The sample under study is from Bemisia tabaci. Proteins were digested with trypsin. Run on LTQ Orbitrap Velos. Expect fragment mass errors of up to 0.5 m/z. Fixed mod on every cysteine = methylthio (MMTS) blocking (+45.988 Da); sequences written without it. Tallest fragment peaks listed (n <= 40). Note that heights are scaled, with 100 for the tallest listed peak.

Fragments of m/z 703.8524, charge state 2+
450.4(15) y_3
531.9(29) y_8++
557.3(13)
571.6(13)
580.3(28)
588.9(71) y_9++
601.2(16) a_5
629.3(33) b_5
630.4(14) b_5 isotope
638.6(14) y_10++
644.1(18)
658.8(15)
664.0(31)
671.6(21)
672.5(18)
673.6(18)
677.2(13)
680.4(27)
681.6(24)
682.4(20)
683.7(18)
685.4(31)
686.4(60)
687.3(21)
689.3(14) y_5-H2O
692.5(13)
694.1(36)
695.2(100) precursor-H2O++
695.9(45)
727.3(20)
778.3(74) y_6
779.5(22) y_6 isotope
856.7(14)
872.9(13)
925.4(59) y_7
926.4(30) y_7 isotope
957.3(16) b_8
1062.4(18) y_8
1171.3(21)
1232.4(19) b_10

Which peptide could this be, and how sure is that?
MVNHFAQEFKR
ID confidence: 0.99
Lower-ranked matches: none close